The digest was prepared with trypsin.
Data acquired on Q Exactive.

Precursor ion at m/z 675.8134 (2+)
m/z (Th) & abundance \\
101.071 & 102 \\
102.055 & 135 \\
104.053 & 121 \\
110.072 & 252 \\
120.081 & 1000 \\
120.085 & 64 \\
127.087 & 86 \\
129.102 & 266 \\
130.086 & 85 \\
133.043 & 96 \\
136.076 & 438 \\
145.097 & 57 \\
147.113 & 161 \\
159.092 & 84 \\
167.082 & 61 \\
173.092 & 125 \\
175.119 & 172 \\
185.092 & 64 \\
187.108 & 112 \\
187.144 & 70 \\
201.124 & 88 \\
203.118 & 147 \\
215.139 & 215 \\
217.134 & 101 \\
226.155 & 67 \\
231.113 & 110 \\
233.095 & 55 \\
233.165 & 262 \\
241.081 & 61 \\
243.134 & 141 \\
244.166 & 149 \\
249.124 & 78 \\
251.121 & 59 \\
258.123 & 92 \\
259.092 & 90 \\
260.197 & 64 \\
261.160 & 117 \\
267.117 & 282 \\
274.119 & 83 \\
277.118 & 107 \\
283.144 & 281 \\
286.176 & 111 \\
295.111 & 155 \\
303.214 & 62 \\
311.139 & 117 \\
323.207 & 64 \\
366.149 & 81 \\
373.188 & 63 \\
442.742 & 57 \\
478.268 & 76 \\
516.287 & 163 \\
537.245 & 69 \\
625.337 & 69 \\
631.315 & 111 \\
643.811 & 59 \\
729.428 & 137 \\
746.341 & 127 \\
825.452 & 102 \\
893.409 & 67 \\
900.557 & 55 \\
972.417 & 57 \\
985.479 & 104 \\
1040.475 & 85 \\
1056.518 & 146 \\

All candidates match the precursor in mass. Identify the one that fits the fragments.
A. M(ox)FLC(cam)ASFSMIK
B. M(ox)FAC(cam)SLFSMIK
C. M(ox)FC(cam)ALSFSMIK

B

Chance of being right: 99%
Peak identities: y(1)+ +K 147.113; y(2)+ +I 260.197; y(4)+ +SM 478.268; y(5)+ +F 625.337; y(7)+ +SL 825.452; y(8)+ +C(cam) 985.479; y(9)+ +A 1056.518; b(2)+ +M(ox)F 295.111; b(3)+ +A 366.149; y(1)-H2O+ 129.102; y(1)-NH3+ 130.086; b(2)-CH4SO+ 231.113; a(2)+ 267.117; Imm-M 104.053; Imm-F 120.081; Imm-C(cam) 133.043